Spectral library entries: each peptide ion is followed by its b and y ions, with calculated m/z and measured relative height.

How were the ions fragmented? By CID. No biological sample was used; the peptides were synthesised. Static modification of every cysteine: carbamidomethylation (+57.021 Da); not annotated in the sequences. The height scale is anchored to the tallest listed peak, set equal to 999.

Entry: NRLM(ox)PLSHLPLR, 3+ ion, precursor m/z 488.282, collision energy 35
175.119 93 y1
192.621 2 b3++
249.674 6 y4++
266.139 93 b4++
271.151 33 b2
288.203 12 y2
314.665 143 b5++
318.203 289 y5++
361.719 150 y6++
371.207 94 b6++
384.235 116 b3
385.256 999 y3
414.723 150 b7++
418.261 6 y7++
483.253 36 b8++
498.340 489 y4
531.271 528 b4
539.795 417 b9++
540.305 417 y9++
588.321 31 b10++
596.847 36 y10++
628.324 12 b5
635.399 344 y5
644.863 105 b11++
674.898 8 y11++
722.431 528 y6
741.408 160 b6
828.440 165 b7
835.515 14 y7
932.568 28 y8
965.499 33 b8
1078.583 5 b9
1079.603 3 y9

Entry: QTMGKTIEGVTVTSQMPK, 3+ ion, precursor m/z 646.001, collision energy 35
230.114 28 b2
244.166 320 y2
252.136 9 y4++
273.639 8 b5++
295.652 13 y5++
324.163 34 b6++
346.176 17 y6++
361.154 23 b3
375.206 175 y3
395.710 53 y7++
418.175 42 b4
445.226 42 b8++
446.234 157 y8++
473.737 47 b9++
495.768 114 y9++
503.265 200 y4
523.271 189 b10++
524.279 70 y10++
546.270 107 b5
573.795 241 b11++
590.297 471 y5
623.329 215 b12++
673.853 278 b13++
691.344 999 y6
717.369 73 b14++
760.402 86 b7
781.398 259 b15++
788.424 111 y15++
790.413 451 y7
846.918 661 b16++
853.944 103 y16++
889.445 70 b8
891.460 572 y8
895.445 71 b17++
904.468 75 y17++
946.466 46 b9
990.529 23 y9
1045.535 84 b10
1047.550 103 y10
1146.582 9 b11
1176.593 8 y11
1245.651 2 b12
1289.677 3 y12
1390.725 3 y13

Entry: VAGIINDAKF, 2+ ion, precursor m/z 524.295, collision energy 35
166.086 61 y1
171.113 135 b2
228.134 158 b3
294.181 66 y2
341.218 288 b4
354.190 8 y6++
365.218 99 y3
410.732 17 y7++
439.243 54 y8++
441.756 71 b9++
454.302 147 b5
474.761 55 y9++
480.245 57 y4
568.345 26 b6
594.288 324 y5
683.372 83 b7
707.372 999 y6
754.409 111 b8
820.456 45 y7
877.478 593 y8
882.504 165 b9
948.515 85 y9

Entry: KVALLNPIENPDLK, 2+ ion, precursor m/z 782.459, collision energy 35
228.171 6 b2
260.197 113 y2
299.208 27 b3
375.224 15 y3
412.292 84 b4
425.281 5 b8++
463.253 14 y8++
472.277 162 y4
520.275 14 y9++
525.376 232 b5
546.824 3 b10++
576.817 3 y10++
586.320 217 y5
595.351 17 b11++
633.359 7 y11++
639.419 167 b6
652.864 9 b12++
668.877 13 y12++
709.406 27 b13++
715.362 90 y6
718.411 36 y13++
736.472 61 b7
828.446 32 y7
849.556 70 b8
925.499 999 y8
978.598 194 b9
1039.542 721 y9
1092.641 184 b10
1152.626 285 y10
1189.694 10 b11
1265.710 100 y11
1304.721 336 b12
1336.747 204 y12
1417.805 72 b13
1435.816 75 y13

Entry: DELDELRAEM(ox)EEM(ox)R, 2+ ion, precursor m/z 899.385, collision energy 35
322.154 131 y2
358.161 9 b3
436.211 5 b7++
451.197 83 y3
473.188 9 b4
536.251 4 b9++
542.232 16 y8++
580.240 18 y4
598.774 317 y9++
602.230 22 b5
663.295 805 y10++
674.290 7 b11++
715.314 21 b6
720.808 21 y11++
727.275 93 y5
738.812 23 b12++
777.350 569 y12++
841.872 999 y13++
856.318 41 y6
871.416 136 b7
927.355 62 y7
942.453 29 b8
1071.495 242 b9
1083.456 3 y8
1218.531 25 b10
1325.582 2 y10
1347.573 136 b11
1440.609 2 y11
1476.616 342 b12
1623.651 32 b13

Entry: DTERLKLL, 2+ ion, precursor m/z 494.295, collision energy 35
217.082 23 b2
245.186 171 y2
321.737 20 y5++
346.124 4 b3
372.206 33 b6++
373.281 34 y3
386.258 18 y6++
428.748 999 b7++
436.782 368 y7++
486.365 35 y4
502.226 32 b4
615.310 89 b5
642.466 45 y5
743.405 565 b6
771.509 55 y6
856.489 43 b7
872.556 1 y7

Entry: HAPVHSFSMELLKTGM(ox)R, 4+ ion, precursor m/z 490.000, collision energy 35
175.119 36 y1
181.433 45 b5+++
203.116 15 b4++
203.444 15 y5+++
209.103 211 b2
210.443 33 b6+++
240.615 25 y4++
271.645 468 b5++
288.477 46 b8+++
304.663 84 y5++
306.156 75 b3
315.161 207 b6++
321.848 8 y8+++
322.154 8 y2
332.157 13 b9+++
361.205 92 y6++
365.528 6 y9+++
375.171 21 b10+++
379.176 132 y3
388.696 38 b7++
394.539 7 y10+++
405.224 325 b4
417.747 327 y7++
432.212 69 b8++
443.562 7 y11+++
450.561 30 b12+++
480.223 467 y4
482.268 522 y8++
493.259 2 b13+++
497.732 43 b9++
518.259 169 y13+++
526.941 48 b14+++
542.283 98 b5
547.788 73 y9++
551.281 48 y14+++
562.253 534 b10++
583.632 390 y15+++
591.305 310 y10++
594.960 49 b16+++
607.311 228 y16+++
608.318 278 y5
618.795 571 b11++
629.315 73 b6
664.839 379 y11++
675.337 148 b12++
708.355 999 y12++
721.403 44 y6
739.385 7 b13++
776.384 27 b7
776.884 27 y13++
818.419 12 b15++
826.418 1 y14++
834.487 16 y7
863.416 1 b8
910.463 1 y16++
994.456 5 b9
1094.570 3 y9
1123.499 7 b10
1236.583 3 b11
1349.667 4 b12

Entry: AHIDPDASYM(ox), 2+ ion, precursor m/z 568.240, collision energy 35
166.053 160 y1
209.103 5 b2
322.187 9 b3
329.117 92 y2
360.669 1 b7++
416.149 64 y3
437.214 53 b4
485.717 60 b9++
487.186 12 y4
532.721 14 y9++
534.267 6 b5
602.213 1 y5
649.294 12 b6
699.265 44 y6
720.331 91 b7
807.363 80 b8
814.292 9 y7
927.376 4 y8
970.427 999 b9
1064.435 1 y9

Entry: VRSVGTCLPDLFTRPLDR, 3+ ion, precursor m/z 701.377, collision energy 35
256.177 14 b2
290.146 5 y2
343.209 17 b3
379.219 14 y6++
380.692 4 b7++
403.230 3 y3
437.234 3 b8++
442.277 15 b4
452.754 9 y7++
499.299 15 b5
500.283 126 y4
509.296 975 y8++
543.274 14 b10++
566.809 22 y9++
600.346 42 b6
615.336 63 y10++
656.384 31 y5
671.878 59 y11++
673.350 131 b12++
751.893 38 y12++
757.432 14 y6
760.377 61 b7
801.925 105 b14++
802.417 105 y13++
830.927 75 y14++
850.451 19 b15++
873.461 78 b8
880.462 63 y15++
904.500 9 y7
906.993 36 b16++
923.978 157 y16++
964.507 999 b17++
970.514 13 b9
1017.584 8 y8
1085.541 468 b10
1132.611 2 y9
1198.625 12 b11
1229.664 6 y10
1342.748 1 y11
1345.693 7 b12
1446.741 1 b13
1603.826 1 y13

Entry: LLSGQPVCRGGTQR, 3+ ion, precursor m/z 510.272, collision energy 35
152.092 1 y2++
175.119 2 y1
202.616 1 y3++
227.175 86 b2
231.127 1 y4++
303.178 1 y2
314.207 9 b3
337.688 3 y6++
371.229 3 b4
417.704 2 y7++
461.247 4 y4
467.238 14 y8++
499.287 48 b5
515.764 51 y9++
518.268 3 y5
563.295 1 b11++
579.793 18 y10++
596.340 1 b6
608.304 54 y11++
651.820 999 y12++
674.369 1 y6
677.848 2 b13++
695.409 2 b7
708.362 44 y13++
834.400 1 y7
855.439 1 b8
933.468 1 y8

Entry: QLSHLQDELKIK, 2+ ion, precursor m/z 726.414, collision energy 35
242.150 138 b2
260.197 214 y2
329.182 46 b3
354.195 11 b6++
373.226 17 y6++
388.292 161 y3
437.256 6 y7++
466.241 99 b4
476.230 22 b8++
501.376 352 y4
532.772 10 b9++
562.327 597 y9++
579.325 245 b5
596.820 206 b10++
605.843 895 y10++
630.419 999 y5
653.362 469 b11++
662.385 396 y11++
707.383 172 b6
745.445 275 y6
822.410 366 b7
873.504 488 y7
951.453 190 b8
986.588 450 y8
1064.537 351 b9
1123.647 283 y9
1192.632 121 b10
1210.679 361 y10
1305.716 74 b11
1323.763 19 y11

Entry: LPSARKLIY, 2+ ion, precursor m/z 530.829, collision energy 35
182.081 39 y1
211.144 45 b2
263.161 1 b5++
295.165 80 y2
298.176 10 b3
327.208 20 b6++
346.726 1 y5++
369.213 4 b4
382.245 6 y6++
383.750 712 b7++
408.249 14 y3
425.761 113 y7++
440.292 849 b8++
474.287 999 y8++
525.314 11 b5
536.344 4 y4
653.409 70 b6
692.445 17 y5
763.482 29 y6
766.493 209 b7
850.515 178 y7
879.577 50 b8
947.567 42 y8

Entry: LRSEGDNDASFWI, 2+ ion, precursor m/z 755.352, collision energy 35
270.192 23 b2
318.181 250 y2
357.224 8 b3
444.196 9 b8++
465.250 50 y3
479.715 11 b9++
486.267 25 b4
523.231 5 b10++
543.289 34 b5
552.282 42 y4
596.765 50 b11++
623.319 40 y5
658.315 100 b6
689.805 999 b12++
698.810 34 y12++
738.346 136 y6
772.358 29 b7
852.389 16 y7
887.385 70 b8
958.422 159 b9
967.416 7 y8
1024.437 18 y9
1045.454 148 b10
1153.480 7 y10
1192.523 583 b11
1240.512 25 y11
1378.602 15 b12

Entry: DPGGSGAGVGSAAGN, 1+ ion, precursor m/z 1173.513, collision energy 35
471.183 5 b6
476.210 13 y6
542.221 44 b7
575.278 39 y7
599.242 65 b8
632.300 188 y8
698.310 741 b9
703.337 75 y9
755.332 145 b10
760.358 121 y10
842.364 178 b11
847.390 81 y11
904.412 89 y12
913.401 539 b12
961.433 546 y13
984.438 999 b13
1041.460 314 b14
1058.486 179 y14